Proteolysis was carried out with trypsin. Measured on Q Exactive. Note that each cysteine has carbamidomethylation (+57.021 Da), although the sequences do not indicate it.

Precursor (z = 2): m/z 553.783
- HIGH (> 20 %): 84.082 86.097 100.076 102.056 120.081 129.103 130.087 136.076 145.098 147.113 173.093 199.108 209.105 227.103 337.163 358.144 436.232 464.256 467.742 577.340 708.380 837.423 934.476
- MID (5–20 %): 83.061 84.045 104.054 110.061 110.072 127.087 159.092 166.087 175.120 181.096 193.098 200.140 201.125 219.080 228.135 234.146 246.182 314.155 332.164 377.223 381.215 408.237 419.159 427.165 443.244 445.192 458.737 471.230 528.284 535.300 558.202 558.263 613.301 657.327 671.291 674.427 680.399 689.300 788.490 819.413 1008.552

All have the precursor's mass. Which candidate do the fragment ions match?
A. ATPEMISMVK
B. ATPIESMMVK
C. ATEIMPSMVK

Option: A; peptide: ATPEMISMVK. The matched b and y ions number 10 for A, 7 for B and 7 for C.

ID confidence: 0.99
Fragment matches: 467.742: y8^2+, 227.103: internal PE, 708.380: y6, 86.097: imm. L/I, 145.098: a2, 199.108: internal TP, 837.423: y7, 147.113: y1, 129.103: y1-H2O, 934.476: y8, 173.093: b2, 464.256: y4, 130.087: y1-NH3, 358.144: internal PEM, 84.082: imm. K-NH3, 577.340: y5, 102.056: imm. E, 84.045: imm. E-H2O, 246.182: y2, 104.054: imm. M, 471.230: internal PEMI, 332.164: internal MIS, 689.300: internal PEMISM, 458.737: y8-H2O^2+, 558.263: internal PEMIS, 377.223: y3, 819.413: y7-H2O, 314.155: internal MIS-H2O, 219.080: internal SM, 181.096: internal TP-H2O, 201.125: internal IS